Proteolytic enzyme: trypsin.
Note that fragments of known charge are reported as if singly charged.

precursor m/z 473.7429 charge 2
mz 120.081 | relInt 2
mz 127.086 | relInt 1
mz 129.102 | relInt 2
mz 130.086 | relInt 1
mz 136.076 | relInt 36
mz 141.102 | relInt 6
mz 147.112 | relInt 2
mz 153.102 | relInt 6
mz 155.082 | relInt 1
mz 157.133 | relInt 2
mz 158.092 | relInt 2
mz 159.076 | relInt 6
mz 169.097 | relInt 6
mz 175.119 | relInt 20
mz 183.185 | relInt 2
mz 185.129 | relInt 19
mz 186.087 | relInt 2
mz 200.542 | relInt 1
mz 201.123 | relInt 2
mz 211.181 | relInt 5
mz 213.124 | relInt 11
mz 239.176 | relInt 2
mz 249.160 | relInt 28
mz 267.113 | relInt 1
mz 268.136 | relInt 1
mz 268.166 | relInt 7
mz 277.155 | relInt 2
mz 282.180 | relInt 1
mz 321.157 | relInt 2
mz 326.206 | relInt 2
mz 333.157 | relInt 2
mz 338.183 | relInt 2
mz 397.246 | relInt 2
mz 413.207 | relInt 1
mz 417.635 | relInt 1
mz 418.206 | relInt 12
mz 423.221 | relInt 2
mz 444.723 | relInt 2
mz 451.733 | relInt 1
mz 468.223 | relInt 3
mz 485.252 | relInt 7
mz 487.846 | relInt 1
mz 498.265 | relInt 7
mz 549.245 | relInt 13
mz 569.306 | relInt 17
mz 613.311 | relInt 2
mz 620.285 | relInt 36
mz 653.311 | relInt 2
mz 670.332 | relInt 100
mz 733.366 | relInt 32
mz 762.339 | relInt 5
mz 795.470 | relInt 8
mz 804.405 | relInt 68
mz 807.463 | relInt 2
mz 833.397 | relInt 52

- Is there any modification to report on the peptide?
  No modifications to list.

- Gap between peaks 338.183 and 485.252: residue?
  Delta = 147.069; match: phenylalanine (F) (residue mass 147.068).

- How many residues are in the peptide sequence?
  The peptide is 7 residues long.

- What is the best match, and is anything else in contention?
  {"LYGQFYR": "confident"}

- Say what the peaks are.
  y5 670.332 | y6 833.397 | immonium Y 136.076 | a2 249.160 | y1 175.119 | y3 485.252 | y3-NH3 468.223 | GQ internal 186.087 | b2 277.155 | y2 338.183 | y2-NH3 321.157 | y5-NH3 653.311 | immonium F 120.081 | y4 613.311 | GQF internal 333.157 | y1-NH3 158.092

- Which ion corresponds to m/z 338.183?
  It is y2 at m/z 338.183: the last 2 residues (YR), charge 1+.

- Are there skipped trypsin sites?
  Missed sites: 0.

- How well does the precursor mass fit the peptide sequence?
  Compared with the calculated m/z (473.7427), the error amounts to +0.4 ppm.

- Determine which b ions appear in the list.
  b2.